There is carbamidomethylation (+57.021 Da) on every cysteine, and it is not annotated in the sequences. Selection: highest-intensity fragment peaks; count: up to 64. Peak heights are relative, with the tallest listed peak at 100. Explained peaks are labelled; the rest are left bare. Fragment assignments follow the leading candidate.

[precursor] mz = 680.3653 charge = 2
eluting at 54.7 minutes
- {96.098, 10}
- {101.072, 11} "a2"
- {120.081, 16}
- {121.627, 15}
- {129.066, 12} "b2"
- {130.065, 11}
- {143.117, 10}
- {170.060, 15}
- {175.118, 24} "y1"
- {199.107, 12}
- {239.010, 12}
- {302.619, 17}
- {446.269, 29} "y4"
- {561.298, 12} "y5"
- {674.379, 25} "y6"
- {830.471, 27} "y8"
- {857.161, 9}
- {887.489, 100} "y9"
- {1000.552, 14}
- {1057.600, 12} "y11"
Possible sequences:
* GASSGLGGVIDGTLR (confidence 0.99)
Calculated mass: 1358.7154 Da
Intensity explained: 64%
Backbone bonds with an ion: 8 of 14
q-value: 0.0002
Species: Aspergillus brasiliensis
Order not shown by the fragments: G1-A2, G5-L6, G8-V9, G12-L14

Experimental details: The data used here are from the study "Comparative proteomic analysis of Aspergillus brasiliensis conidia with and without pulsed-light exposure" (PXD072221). Sample origin: Aspergillus brasiliensis CBS 101740. The digest was prepared with trypsin. Analysis was carried out on Q Exactive HF.